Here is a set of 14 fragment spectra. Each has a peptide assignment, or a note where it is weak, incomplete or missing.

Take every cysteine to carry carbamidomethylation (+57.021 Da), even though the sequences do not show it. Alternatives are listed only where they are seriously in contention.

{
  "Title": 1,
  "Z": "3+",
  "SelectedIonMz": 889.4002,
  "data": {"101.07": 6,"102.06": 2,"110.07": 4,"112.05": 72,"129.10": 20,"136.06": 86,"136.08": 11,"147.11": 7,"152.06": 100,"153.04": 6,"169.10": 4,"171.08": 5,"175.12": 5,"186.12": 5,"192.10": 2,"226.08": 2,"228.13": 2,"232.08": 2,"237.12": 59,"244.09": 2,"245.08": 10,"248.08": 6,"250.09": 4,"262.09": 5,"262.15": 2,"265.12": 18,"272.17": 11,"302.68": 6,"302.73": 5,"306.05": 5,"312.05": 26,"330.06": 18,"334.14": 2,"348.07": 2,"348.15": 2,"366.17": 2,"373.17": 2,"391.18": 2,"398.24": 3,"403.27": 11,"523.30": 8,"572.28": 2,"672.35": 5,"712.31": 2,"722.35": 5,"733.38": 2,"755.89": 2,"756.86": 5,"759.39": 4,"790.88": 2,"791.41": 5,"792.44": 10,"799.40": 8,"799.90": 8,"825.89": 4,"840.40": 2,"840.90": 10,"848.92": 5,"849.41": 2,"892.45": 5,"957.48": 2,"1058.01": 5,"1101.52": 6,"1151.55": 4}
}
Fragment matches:
a2: 237.12
y1-H2O: 129.10
b2: 265.12
imm Y: 136.08
y4: 403.27
y16-H3PO4++ iso1: 799.90
y16-H3PO4++: 799.40
y1: 147.11
y17-H3PO4++: 848.92
y18-H3PO4++: 892.45
y23-H3PO4++: 1151.55
internal DAG: 244.09
b3: 366.17
y11++: 572.28
y7: 733.38
imm E: 102.06
b3-H2O: 348.15
y15-H3PO4++: 755.89
Proposed sequence: TYTSSNESVSGAT(+79.97)RPPSETNDAGKK isolated at M+2 - 35% / TYTSSNESVSGATRPPS(+79.97)ETNDAGKK isolated at M+2 - 35% / TYTSSNESVS(+79.97)GATRPPSETNDAGKK isolated at M+2 - 15%
Localization is not certain.
Protein: J domain-containing protein (NCU05199, V5IMV3)

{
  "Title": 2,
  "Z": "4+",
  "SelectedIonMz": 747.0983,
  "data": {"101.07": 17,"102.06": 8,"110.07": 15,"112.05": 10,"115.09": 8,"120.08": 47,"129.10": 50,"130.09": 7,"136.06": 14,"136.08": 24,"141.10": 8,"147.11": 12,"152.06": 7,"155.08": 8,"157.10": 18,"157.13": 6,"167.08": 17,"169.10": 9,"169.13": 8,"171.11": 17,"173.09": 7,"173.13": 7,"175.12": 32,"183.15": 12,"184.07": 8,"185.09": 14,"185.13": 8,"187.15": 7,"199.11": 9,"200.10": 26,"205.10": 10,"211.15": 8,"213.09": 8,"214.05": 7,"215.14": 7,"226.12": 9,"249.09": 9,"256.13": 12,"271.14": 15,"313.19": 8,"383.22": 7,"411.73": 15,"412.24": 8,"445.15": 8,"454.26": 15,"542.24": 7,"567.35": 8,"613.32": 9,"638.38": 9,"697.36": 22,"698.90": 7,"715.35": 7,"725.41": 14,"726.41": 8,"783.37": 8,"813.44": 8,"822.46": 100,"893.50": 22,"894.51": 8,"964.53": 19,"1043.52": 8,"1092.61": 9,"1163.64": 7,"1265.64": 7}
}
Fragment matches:
y8: 822.46
y1: 175.12
imm Y: 136.08
y9: 893.50
y10: 964.53
imm Q: 101.07
y8++: 411.73
y4: 454.26
internal AQA: 271.14
imm H: 110.07
b2-CH4SO: 185.09
y7: 725.41
internal APS: 256.13
b2: 249.09
y6: 638.38
y11: 1092.61
internal IAQ: 313.19
y12: 1163.64
y3: 383.22
Proposed sequence: TM(+15.99)MDGGSLPS(+79.97)PTYTATIAQAAPSAIAAHR isolated at M+2 - 40% / TM(+15.99)MDGGS(+79.97)LPSPTYTATIAQAAPSAIAAHR isolated at M+2 - 15% / TM(+15.99)MDGGSLPSPTY(+79.97)TATIAQAAPSAIAAHR isolated at M+2 - 15% / TM(+15.99)MDGGSLPSPT(+79.97)YTATIAQAAPSAIAAHR isolated at M+2 - 5%
Localization is not certain.

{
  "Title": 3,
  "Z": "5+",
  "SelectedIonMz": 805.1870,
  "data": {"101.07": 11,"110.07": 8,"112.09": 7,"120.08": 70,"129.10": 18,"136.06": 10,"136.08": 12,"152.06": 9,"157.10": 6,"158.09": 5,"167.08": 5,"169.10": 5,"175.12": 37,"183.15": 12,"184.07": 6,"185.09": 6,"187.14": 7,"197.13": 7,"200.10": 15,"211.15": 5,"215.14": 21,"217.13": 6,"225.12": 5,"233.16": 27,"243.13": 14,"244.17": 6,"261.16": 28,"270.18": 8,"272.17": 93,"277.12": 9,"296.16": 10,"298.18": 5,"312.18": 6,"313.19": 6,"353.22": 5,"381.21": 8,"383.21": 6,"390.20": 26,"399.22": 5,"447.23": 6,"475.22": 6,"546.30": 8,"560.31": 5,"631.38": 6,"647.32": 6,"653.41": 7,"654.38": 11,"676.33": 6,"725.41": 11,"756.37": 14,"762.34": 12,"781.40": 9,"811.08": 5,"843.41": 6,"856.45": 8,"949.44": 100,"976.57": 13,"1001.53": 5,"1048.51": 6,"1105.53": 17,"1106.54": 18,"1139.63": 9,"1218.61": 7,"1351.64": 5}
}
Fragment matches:
imm F: 120.08
y1: 175.12
a2: 215.14
b2: 243.13
imm Q: 101.07
y6: 654.38
y7: 725.41
b3-H2O: 296.16
y15++: 781.40
y8: 856.45
imm H: 110.07
imm R-NH3: 112.09
y3: 383.21
internal IAQ: 313.19
y13++: 676.33
y2: 312.18
b13-H2O++: 647.32
internal SPI: 298.18
b2-H2O: 225.12
y13: 1351.64
y1-NH3: 158.09
Proposed sequence: EIAQPTGDKTAAQFSVS(+79.97)PSTFQSPISSSSFMASALAHR isolated at M+2 - 15% / EIAQPTGDKT(+79.97)AAQFSVSPSTFQSPISSSSFMASALAHR isolated at M+2 - 10% / EIAQPT(+79.97)GDKTAAQFSVSPSTFQSPISSSSFMASALAHR isolated at M+2 - 10% / EIAQPTGDKTAAQFSVSPSTFQS(+79.97)PISSSSFMASALAHR isolated at M+2 - 10%
Localization is not certain.

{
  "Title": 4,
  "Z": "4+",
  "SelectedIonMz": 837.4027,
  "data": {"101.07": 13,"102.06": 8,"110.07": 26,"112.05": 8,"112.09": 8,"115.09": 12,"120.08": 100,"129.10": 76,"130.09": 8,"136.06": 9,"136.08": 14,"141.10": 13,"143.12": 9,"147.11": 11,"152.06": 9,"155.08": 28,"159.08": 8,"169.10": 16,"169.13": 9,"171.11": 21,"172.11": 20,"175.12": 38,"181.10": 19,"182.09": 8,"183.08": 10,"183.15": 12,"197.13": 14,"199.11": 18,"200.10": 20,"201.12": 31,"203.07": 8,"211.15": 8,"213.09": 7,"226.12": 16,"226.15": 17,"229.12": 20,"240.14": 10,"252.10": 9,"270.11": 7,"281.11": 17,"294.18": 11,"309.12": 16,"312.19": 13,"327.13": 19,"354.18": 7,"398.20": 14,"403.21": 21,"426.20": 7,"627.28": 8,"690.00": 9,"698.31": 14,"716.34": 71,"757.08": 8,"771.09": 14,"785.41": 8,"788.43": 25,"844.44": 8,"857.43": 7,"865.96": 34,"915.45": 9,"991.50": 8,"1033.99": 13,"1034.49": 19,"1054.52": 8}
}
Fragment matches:
imm F: 120.08
y6: 716.34
y1: 175.12
y15-H3PO4++: 865.96
y3: 403.21
a2: 172.11
b2: 200.10
b4-NH3: 327.13
b8-H2O: 698.31
internal PTI: 312.19
a1: 101.07
internal PTI-H2O: 294.18
b2-NH3: 183.08
b7-H2O: 627.28
y18-H3PO4++: 1054.52
imm R-NH3: 112.09
y8: 991.50
y7: 844.44
imm E: 102.06
b2-H2O: 182.09
b3-NH3: 270.11
b5-NH3: 426.20
Proposed sequence: QASGVSDAPTILFDDPKAS(+79.97)FLNFKPSEPMR isolated at M+1 - 85%
Protein: Sterol 3-beta-glucosyltransferase (apg-12, Q7S1I0)
Order not fixed by the main ion series: Q1-A2, S3-N22, P25-E27, P28-M29

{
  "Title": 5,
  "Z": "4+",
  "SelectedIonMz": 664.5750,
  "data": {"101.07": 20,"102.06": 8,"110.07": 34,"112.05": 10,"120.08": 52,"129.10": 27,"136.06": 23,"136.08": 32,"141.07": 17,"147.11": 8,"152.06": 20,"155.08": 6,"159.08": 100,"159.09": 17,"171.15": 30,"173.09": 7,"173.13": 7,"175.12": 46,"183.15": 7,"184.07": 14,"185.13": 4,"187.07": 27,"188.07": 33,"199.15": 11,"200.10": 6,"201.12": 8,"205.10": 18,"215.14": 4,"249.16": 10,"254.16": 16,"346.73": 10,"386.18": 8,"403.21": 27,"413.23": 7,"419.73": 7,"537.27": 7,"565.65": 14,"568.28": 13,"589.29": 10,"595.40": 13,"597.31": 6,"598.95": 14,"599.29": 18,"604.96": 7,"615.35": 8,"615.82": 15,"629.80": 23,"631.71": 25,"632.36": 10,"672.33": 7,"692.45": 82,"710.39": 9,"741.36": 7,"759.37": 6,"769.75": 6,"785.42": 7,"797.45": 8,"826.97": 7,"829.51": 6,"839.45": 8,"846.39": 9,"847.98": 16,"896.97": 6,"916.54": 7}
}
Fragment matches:
a2: 159.08
y6: 692.45
y1: 175.12
imm H: 110.07
b2: 187.07
imm Q: 101.07
y5: 595.40
y6++: 346.73
y8: 916.54
y7: 829.51
Proposed sequence: DAN(+0.98)GGRISPT(+79.97)LAQQTM(+15.99)SHPPPLLR isolated at M+1 - 65% / DANGGRIS(+79.97)PTLAQQTM(+15.99)SHPPPLLR isolated at M+2 - 10%

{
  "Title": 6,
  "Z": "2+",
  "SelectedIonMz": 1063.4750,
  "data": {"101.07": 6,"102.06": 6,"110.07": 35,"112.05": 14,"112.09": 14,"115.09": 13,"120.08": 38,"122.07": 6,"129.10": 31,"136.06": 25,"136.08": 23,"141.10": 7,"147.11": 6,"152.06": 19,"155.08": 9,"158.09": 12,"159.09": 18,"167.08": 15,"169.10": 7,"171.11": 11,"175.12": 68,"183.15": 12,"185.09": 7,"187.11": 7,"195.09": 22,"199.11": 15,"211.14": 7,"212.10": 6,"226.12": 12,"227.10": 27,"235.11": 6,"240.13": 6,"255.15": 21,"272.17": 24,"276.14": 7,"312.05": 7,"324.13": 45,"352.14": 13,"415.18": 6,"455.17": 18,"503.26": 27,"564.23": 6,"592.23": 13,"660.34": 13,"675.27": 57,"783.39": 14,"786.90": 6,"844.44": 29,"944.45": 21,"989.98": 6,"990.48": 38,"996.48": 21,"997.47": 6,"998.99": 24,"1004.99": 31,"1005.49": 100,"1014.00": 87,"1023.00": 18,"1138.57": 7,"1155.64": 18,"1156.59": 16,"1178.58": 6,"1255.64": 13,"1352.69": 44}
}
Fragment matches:
y1: 175.12
b6-H3PO4: 675.27
b3: 324.13
y13: 1352.69
imm H: 110.07
y4: 503.26
b2: 195.09
y9: 944.45
b4: 455.17
imm R-NH3: 112.09
b5: 592.23
y12: 1255.64
y1-NH3: 158.09
internal PAG: 226.12
imm E: 102.06
a5: 564.23
y15-H3PO4++: 786.90
Proposed sequence: GHEMHT(+79.97)PPLTPAGTDNVDR isolated at M+1 - 90%
Protein: non-specific serine/threonine protein kinase (stk-30, Q7RX41)
Order not fixed by the main ion series: G1-H2, P8-T10, P11-D15, N16-D18

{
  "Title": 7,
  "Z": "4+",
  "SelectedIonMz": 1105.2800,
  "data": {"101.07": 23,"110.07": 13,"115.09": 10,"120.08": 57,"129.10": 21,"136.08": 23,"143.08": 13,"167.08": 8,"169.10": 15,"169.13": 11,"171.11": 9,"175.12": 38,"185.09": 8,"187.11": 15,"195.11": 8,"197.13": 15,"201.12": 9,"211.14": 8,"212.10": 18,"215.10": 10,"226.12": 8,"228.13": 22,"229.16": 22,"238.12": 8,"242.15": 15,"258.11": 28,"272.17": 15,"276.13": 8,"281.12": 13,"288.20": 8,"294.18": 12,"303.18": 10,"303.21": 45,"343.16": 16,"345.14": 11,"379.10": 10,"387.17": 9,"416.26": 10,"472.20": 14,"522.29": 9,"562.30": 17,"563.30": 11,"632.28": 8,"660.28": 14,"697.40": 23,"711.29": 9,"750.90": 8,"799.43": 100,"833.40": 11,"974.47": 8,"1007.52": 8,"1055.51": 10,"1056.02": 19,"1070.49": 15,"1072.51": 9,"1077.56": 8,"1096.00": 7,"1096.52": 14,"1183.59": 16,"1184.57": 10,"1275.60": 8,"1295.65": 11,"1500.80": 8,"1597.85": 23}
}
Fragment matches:
y15++: 799.43
y2: 303.21
y1: 175.12
imm Q: 101.07
y15: 1597.85
imm Y: 136.08
b3: 343.16
a2: 187.11
b4: 472.20
b6: 660.28
imm H: 110.07
internal PPV: 294.18
internal QES: 345.14
internal PNS(+79.97): 379.10
b2: 215.10
internal PPVLD: 522.29
y14++: 750.90
y14: 1500.80
Proposed sequence: DVQESTSMVPNS(+79.97)PAIPSHIQTENYIPPVLDASSQAITDKR isolated at M+2 - 20% / DVQESTS(+79.97)MVPNSPAIPSHIQTENYIPPVLDASSQAITDKR isolated at M+2 - 10% / DVQESTSMVPNSPAIPSHIQTENY(+79.97)IPPVLDASSQAITDKR isolated at M+2 - 5% / DVQESTSMVPN(+0.98)SPAIPSHIQTENY(+79.97)IPPVLDASSQAITDKR isolated at M+1 - 5%

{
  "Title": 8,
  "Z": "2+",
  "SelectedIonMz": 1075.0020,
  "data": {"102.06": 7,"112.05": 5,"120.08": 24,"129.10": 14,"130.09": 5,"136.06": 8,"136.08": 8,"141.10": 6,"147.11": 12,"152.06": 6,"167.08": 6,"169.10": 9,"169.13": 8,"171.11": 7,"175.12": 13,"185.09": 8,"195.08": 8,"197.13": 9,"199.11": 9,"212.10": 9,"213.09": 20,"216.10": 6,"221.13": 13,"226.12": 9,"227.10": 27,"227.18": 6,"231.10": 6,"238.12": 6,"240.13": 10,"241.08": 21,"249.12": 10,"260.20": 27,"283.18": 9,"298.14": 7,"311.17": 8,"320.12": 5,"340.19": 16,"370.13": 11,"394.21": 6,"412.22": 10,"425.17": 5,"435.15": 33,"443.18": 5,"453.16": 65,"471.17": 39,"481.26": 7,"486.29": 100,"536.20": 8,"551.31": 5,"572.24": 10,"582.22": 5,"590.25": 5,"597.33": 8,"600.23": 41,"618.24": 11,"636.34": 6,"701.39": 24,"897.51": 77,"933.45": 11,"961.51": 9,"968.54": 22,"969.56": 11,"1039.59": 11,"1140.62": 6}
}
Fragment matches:
y4: 486.29
y8: 897.51
b4-NH3: 471.17
internal FGDD: 435.15
internal PE: 227.10
y2: 260.20
y6: 701.39
imm F: 120.08
y9: 968.54
b2-NH3: 241.08
internal ET-H2O: 213.09
internal PEL: 340.19
y1-H2O: 129.10
internal TF-CO: 221.13
y1: 147.11
y10: 1039.59
b5-NH3: 618.24
b3-NH3: 370.13
internal PVSQ: 412.22
internal TF: 249.12
internal AAP: 240.13
internal QP: 226.12
internal PV: 197.13
internal PE-CO: 199.11
internal AP: 169.10
y5-NH3: 597.33
internal PV-CO: 169.13
imm E: 102.06
internal SQ: 216.10
y11: 1140.62
internal ET: 231.10
internal AP-CO: 141.10
internal FGD: 320.12
y1-NH3: 130.09
Proposed sequence: QEETFGDDSTAAPVSQPELK - 90%
Protein: Signal sequence receptor alpha chain (NCU01146, Q1K756)
Order not fixed by the main ion series: Q1-S9, P13-V14, S15-Q16, P17-E18

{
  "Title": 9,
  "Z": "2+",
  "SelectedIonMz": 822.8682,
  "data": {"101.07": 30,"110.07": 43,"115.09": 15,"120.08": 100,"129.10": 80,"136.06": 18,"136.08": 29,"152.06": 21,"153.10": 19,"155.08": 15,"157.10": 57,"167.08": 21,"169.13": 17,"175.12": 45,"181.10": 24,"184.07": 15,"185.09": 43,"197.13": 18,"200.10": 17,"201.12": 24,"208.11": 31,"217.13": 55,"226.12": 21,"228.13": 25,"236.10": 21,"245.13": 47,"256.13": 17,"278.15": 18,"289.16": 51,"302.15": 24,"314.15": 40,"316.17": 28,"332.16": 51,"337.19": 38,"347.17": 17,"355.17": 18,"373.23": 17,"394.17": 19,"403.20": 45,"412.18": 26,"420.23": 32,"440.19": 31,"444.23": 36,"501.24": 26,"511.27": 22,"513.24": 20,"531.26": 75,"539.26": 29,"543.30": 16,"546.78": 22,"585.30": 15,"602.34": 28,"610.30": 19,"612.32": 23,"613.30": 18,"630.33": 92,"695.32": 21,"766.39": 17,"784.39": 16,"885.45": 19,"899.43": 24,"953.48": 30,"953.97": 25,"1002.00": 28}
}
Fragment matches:
imm F: 120.08
b6: 630.33
b5: 531.26
a2: 157.10
b3: 332.16
b4: 403.20
b2: 185.09
b3-H2O: 314.15
internal PFAQ: 444.23
imm Q: 101.07
internal PFA: 316.17
a6: 602.34
internal PFG: 302.15
b6-H2O: 612.32
b2-H2O: 167.08
b5-H2O: 513.24
b9: 885.45
b6-NH3: 613.30
b8-H2O: 766.39
internal FAQ: 347.17
internal PGT: 256.13
b8: 784.39
Proposed sequence: SPFAQVPGTSS(+79.97)PFGVS - 70% / SPFAQVPGTS(+79.97)SPFGVS - 10%
Localization is not certain.

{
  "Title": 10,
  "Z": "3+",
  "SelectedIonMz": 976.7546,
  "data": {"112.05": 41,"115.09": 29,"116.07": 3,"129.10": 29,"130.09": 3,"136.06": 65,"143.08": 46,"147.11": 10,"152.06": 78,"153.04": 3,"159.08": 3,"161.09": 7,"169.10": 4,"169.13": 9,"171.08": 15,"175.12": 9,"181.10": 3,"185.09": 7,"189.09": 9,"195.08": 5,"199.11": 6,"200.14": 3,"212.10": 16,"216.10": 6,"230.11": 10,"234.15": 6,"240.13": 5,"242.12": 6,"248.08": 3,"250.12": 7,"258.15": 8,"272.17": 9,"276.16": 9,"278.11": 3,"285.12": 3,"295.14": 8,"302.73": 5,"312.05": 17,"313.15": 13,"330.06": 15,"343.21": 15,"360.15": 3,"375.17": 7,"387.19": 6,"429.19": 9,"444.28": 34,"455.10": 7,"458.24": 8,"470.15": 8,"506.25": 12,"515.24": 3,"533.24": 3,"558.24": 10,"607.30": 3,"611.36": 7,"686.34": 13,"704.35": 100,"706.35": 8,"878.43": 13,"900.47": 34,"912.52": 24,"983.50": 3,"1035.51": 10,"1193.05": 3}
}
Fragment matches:
y6: 704.35
b2: 143.08
y8: 900.47
a2: 115.09
y1-H2O: 129.10
b3-H2O: 212.10
y6-H2O: 686.34
b4-H2O: 313.15
y4: 506.25
b3: 230.11
y1: 147.11
internal PTTEE: 558.24
y2: 276.16
y2-H2O: 258.15
y3-H2O: 387.19
y1-NH3: 130.09
y9-H3PO4: 983.50
y23-H3PO4++: 1193.05
y5: 607.30
Proposed sequence: AASTNGSDSSATLKASTES(+79.97)T(+79.97)PVPTTEEK isolated at M+1 - 25% / AASTNGSDSSATLKAST(+79.97)EST(+79.97)PVPTTEEK isolated at M+1 - 15% / AASTNGSDSSATLKAS(+79.97)TEST(+79.97)PVPTTEEK isolated at M+1 - 10% / AASTNGS(+79.97)DSSATLKASTEST(+79.97)PVPTTEEK isolated at M+1 - 10%
Localization is not certain.

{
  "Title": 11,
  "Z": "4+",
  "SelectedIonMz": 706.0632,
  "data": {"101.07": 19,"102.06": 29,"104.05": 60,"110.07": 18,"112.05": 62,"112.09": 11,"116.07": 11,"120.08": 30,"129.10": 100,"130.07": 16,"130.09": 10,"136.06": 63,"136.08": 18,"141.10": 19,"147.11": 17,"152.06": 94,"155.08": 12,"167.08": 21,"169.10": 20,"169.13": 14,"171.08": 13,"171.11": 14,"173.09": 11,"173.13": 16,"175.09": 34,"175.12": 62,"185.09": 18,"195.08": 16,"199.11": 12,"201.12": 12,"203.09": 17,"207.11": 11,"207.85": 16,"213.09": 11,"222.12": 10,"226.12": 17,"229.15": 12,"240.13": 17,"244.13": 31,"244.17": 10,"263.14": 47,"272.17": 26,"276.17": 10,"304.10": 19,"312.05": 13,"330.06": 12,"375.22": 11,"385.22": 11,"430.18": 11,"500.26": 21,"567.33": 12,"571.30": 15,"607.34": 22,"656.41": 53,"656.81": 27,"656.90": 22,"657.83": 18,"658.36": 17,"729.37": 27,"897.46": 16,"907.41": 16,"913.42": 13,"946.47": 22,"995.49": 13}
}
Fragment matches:
y1: 175.12
imm M: 104.05
a2: 175.09
imm E: 102.06
y7: 729.37
y4: 500.26
internal DGM: 304.10
imm Y: 136.08
imm H: 110.07
b2: 203.09
internal PAG: 226.12
y9: 897.46
y5: 571.30
y3++: 207.11
imm R-NH3: 112.09
y2: 276.17
Proposed sequence: MADGMVKPTYERPS(+79.97)LS(+79.97)PAGTASHTR isolated at M+1 - 35% / MADGMVKPTY(+79.97)ERPSLS(+79.97)PAGTASHTR isolated at M+1 - 20% / MADGMVKPT(+79.97)YERPSLS(+79.97)PAGTASHTR isolated at M+1 - 20%
Localization is not certain.

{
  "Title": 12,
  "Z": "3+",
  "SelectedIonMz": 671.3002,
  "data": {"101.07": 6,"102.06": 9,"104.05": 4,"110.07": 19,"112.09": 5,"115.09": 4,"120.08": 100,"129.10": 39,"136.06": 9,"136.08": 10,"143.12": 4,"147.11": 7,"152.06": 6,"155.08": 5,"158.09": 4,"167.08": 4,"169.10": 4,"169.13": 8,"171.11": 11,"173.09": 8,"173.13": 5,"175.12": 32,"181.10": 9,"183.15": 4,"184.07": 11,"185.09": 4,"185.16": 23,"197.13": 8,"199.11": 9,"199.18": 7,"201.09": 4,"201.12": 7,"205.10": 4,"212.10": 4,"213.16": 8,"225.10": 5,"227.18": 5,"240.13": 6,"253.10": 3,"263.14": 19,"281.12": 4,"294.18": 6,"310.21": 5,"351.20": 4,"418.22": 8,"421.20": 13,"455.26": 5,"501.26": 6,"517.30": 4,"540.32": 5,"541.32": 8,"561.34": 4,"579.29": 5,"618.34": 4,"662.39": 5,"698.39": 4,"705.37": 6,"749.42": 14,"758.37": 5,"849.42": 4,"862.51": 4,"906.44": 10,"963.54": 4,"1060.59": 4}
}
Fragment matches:
imm F: 120.08
y1: 175.12
b2-H2O: 184.07
y9: 906.44
imm E: 102.06
y3: 418.22
y6: 705.37
imm R-NH3: 112.09
y4: 517.30
y1-NH3: 158.09
y5: 618.34
y8: 849.42
Proposed sequence: NSSEKPS(+79.97)FFGGSSTVGWR isolated at M+2 - 35% / NS(+79.97)SEKPSFFGGSSTVGWR isolated at M+2 - 35% / NSS(+79.97)EKPSFFGGSSTVGWR isolated at M+2 - 10%
Localization is not certain.
Protein: Maintenance of telomere capping protein 1 (NCU02899, Q7SHK5)

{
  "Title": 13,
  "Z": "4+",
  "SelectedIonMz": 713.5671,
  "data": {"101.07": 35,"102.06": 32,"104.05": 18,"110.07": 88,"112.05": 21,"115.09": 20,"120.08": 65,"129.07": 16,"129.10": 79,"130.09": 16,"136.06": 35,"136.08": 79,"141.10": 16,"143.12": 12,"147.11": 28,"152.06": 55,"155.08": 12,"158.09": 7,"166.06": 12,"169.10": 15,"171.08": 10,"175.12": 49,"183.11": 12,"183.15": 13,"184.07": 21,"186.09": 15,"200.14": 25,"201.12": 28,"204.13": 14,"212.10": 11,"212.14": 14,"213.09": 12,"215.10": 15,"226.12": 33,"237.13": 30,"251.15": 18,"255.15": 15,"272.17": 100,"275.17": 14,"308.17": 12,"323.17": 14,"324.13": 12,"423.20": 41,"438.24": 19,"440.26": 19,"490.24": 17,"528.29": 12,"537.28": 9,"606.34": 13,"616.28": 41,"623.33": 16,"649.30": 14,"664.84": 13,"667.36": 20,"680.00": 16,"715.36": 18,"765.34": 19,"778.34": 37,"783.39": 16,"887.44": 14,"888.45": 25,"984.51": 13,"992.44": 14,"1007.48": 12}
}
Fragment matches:
y2: 272.17
imm H: 110.07
imm Y: 136.08
imm F: 120.08
y1: 175.12
b4: 423.20
b7: 778.34
imm Q: 101.07
imm E: 102.06
b2: 237.13
y6: 765.34
y2-NH3: 255.15
b9: 992.44
b6: 649.30
b3: 308.17
internal HAD: 324.13
b4++: 212.10
y1-NH3: 158.09
Proposed sequence: VHADPEEVDISTSEHFYQPNTT(+79.97)PR isolated at M+2 - 60% / VHADPEEVDISTSEHFYQPNT(+79.97)TPR isolated at M+2 - 20%
Localization is not certain.

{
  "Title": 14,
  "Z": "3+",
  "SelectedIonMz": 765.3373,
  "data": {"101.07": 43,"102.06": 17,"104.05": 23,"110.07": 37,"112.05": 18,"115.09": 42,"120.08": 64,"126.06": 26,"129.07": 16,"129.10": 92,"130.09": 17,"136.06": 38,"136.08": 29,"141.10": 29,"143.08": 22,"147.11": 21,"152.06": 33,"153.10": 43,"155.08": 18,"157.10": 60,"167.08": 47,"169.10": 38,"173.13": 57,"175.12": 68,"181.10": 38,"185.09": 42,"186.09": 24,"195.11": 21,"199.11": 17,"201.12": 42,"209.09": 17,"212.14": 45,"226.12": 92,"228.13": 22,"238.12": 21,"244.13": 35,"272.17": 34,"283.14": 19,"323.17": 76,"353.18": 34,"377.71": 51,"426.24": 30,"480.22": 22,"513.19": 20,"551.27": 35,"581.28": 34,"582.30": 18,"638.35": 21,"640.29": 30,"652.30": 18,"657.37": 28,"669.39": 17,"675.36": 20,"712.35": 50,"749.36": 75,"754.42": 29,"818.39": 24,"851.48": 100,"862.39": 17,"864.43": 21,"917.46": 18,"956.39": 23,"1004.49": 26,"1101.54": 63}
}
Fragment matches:
a2: 129.10
b3-H2O: 226.12
internal PPQ: 323.17
y7: 749.36
y1: 175.12
y11-H3PO4: 1101.54
b2: 157.10
y14-H3PO4++: 712.35
imm Q: 101.07
b3: 244.13
y11-H3PO4++: 551.27
y5: 581.28
y10-H3PO4: 1004.49
y8-H3PO4: 818.39
imm M: 104.05
y4: 480.22
y9-H3PO4: 917.46
y6: 652.30
imm E: 102.06
Proposed sequence: GVSLGDDEPPQPSVS(+79.97)PATSMSR - 98%
Protein: Myosin class II heavy chain (NCU09104, Q7SFP6)
Order not fixed by the main ion series: G1-V2, L4-S15, S19-S21

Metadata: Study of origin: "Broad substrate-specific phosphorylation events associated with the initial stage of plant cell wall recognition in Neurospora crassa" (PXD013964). Organism: Neurospora crassa. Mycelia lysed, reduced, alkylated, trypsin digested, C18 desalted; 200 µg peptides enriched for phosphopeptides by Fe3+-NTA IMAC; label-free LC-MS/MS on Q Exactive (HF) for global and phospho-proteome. Enzyme used for proteolysis: trypsin.